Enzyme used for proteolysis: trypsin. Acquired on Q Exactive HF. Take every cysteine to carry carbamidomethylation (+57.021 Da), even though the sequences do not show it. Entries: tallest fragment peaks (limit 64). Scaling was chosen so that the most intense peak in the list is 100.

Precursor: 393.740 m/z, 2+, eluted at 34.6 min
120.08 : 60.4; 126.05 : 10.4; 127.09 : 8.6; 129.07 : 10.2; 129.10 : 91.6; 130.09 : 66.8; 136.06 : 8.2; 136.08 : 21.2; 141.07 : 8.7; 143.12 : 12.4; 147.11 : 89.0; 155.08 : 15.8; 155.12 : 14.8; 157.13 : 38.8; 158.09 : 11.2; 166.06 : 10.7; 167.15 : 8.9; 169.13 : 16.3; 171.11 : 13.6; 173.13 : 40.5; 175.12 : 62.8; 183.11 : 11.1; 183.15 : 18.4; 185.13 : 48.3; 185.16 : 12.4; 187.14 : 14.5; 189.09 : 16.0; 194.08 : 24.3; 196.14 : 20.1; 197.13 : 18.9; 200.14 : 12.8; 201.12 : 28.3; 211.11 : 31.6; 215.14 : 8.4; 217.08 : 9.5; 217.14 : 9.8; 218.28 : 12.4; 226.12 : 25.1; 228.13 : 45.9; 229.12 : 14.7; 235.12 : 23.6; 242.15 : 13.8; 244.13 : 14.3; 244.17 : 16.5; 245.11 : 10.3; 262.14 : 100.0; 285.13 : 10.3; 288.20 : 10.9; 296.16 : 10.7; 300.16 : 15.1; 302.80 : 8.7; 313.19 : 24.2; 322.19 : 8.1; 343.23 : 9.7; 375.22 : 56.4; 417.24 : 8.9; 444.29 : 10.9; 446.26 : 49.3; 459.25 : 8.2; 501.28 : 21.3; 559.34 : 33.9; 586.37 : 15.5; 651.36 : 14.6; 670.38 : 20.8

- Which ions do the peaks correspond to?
  147.11 y1; 262.14 y2; 375.22 y3; 446.26 y4; 559.34 y5; 228.13 b2; 129.10 y1-18; 130.09 y1-17; 244.13 y2-18; 245.11 y2-17; 670.38 y6-17; 211.11 b2-17; 200.14 a2; 300.16 ALD internal; 313.19 QLA internal

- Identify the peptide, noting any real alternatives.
  VQLALDK 95%